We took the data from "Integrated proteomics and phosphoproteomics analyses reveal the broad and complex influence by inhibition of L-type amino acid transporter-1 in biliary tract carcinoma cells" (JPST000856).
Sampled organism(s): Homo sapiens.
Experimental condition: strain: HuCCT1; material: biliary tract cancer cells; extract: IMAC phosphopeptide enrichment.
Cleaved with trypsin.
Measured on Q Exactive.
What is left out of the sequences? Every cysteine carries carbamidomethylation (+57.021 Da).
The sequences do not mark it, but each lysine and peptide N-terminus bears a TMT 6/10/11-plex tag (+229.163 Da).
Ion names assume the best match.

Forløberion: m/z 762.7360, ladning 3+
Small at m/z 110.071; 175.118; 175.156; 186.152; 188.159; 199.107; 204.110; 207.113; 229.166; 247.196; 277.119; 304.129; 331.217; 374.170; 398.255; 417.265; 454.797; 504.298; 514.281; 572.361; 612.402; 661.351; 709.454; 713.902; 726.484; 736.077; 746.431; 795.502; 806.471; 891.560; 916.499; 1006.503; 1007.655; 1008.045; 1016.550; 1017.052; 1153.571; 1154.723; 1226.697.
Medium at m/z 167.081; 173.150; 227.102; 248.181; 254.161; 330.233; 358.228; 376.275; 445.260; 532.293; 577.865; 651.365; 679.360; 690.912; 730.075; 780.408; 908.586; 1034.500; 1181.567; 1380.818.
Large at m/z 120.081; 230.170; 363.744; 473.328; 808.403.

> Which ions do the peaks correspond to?
y1 376.275
y2 473.328
y4 726.484
y4++ 363.744
b1 358.228
b2 445.260
b3 532.293
b4 679.360
b5 808.403
b7 1034.500
b8 1181.567
y3-NH3 612.402
y4-NH3 709.454
y5-H3PO4 795.502
y5-H3PO4++ 398.255
y6-H3PO4 908.586
y6-H3PO4++ 454.797
y7-H3PO4 1007.655
y8-H3PO4 1154.723
y8-H3PO4++ 577.865
y10-H3PO4 1380.818
y10-H3PO4++ 690.912
b3-H2O 514.281
b4-H2O 661.351
a1 330.233
a2 417.265
a3 504.298
a4 651.365
a5 780.408
a7 1006.503
a8 1153.571
p-H3PO4+++ 730.075
int. EP-CO 199.107
int. EP 227.102
int. PR 254.161
int. FE 277.119
int. FEP 374.170
imm F 120.081
tag ion 230.170

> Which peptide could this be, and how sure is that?
QSSFEPEFVIS[Phospho]PRPK, 0.99

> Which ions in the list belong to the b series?
b1, b2, b3, b4, b5, b7 and b8.

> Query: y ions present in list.
y1, y2 and y4.